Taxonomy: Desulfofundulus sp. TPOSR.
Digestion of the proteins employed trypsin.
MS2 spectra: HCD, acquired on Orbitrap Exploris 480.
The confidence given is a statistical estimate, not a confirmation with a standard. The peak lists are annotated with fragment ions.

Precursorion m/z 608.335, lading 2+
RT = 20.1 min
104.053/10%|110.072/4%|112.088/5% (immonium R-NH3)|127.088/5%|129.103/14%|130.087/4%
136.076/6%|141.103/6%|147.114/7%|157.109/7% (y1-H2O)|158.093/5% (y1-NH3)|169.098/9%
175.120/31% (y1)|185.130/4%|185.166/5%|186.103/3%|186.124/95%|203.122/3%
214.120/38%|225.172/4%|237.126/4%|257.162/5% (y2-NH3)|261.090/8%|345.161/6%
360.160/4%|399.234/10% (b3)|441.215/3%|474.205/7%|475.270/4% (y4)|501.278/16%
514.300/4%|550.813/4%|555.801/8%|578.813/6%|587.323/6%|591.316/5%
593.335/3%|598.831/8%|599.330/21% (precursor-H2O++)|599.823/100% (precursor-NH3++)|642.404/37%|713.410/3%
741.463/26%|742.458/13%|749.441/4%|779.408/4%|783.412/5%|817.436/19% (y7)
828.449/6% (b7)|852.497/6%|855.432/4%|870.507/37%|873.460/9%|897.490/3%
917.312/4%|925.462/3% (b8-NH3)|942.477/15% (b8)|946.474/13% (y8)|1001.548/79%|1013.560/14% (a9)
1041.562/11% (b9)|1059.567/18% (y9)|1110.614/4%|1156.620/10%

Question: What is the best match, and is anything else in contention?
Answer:
1. RLEGWVSNVR, very high, 98%
Likely co-fragmented peptide: NVMEVPRLEK/2 at m/z 607.83, with y1 147.114, b2 214.120, b3 345.161, b4 474.205, y6 741.463, y7 870.507, y8 1001.548